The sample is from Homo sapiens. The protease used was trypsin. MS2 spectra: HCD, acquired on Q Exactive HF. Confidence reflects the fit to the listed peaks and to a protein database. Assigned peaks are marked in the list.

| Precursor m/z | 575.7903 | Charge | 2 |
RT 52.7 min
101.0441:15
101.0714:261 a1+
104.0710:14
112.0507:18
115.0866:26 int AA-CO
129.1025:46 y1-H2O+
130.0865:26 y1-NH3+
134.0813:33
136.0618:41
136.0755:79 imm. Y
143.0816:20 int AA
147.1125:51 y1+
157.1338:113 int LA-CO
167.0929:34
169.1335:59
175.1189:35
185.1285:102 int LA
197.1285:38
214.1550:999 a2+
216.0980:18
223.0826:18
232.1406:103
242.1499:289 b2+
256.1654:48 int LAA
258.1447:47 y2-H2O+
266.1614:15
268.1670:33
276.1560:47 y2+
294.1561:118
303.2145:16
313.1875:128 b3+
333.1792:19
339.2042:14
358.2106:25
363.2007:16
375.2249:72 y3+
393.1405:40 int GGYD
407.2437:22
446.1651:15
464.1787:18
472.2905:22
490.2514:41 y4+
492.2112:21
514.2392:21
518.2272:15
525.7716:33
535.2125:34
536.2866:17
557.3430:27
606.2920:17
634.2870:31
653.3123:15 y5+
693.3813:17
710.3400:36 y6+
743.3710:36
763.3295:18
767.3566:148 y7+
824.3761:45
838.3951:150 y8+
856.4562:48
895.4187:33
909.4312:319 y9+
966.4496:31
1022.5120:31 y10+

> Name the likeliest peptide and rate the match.
(cam)-ALAAGGYDVEK, 85% or another sequence or form, 15%

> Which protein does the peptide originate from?
Histone H1.5 (H1-5, P16401), residues 68 to 78.

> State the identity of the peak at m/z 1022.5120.
m/z 1022.5120 is assigned as y10+, that is, the last 10 residues (LAAGGYDVEK), charge 1+.